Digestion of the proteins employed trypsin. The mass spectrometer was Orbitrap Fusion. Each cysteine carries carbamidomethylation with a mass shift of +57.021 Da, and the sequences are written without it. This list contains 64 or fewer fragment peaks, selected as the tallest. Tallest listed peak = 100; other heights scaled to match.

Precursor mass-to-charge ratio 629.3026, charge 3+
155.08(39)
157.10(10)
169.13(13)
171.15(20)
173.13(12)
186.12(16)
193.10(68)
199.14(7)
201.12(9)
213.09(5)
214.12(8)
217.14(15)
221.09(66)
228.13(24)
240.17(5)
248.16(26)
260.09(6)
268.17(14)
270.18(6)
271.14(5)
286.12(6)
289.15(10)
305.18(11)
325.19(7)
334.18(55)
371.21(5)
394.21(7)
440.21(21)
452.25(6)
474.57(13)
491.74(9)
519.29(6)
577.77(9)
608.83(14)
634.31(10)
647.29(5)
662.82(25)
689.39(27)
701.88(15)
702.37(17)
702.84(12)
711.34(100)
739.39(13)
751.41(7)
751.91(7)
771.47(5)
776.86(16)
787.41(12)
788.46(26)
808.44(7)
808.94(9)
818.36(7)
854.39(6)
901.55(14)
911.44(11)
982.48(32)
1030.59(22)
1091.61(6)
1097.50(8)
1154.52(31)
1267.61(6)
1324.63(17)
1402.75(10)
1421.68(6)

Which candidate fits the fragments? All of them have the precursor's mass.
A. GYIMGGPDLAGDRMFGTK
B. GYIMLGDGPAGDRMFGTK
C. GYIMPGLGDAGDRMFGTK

Option C. Series b and y, matched ions: 12 for A, 12 for B and 19 for C.

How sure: firm
Annotated peaks: 248.16 -> y2, 305.18 -> y3, 452.25 -> y4, 739.39 -> y6, 911.44 -> y8, 982.48 -> y9, 491.74 -> y9 2+, 1097.50 -> y10, 1154.52 -> y11, 577.77 -> y11 2+, 1267.61 -> y12, 634.31 -> y12 2+, 1324.63 -> y13, 662.82 -> y13 2+, 1421.68 -> y14, 711.34 -> y14 2+, 776.86 -> y15 2+, 221.09 -> b2, 334.18 -> b3, 193.10 -> a2, 155.08 -> internal-PG, 228.13 -> internal-GLG, 268.17 -> internal-PGL, 325.19 -> internal-PGLG, 440.21 -> internal-PGLGD
Probable co-eluting peptide: GVINVGDSIEIVGIRDTK [z=3] - 157.10 -> b2, 270.18 -> b3, 519.29 -> y4, 689.39 -> y6, 788.46 -> y7, 901.55 -> y8, 1030.59 -> y9, 1402.75 -> y13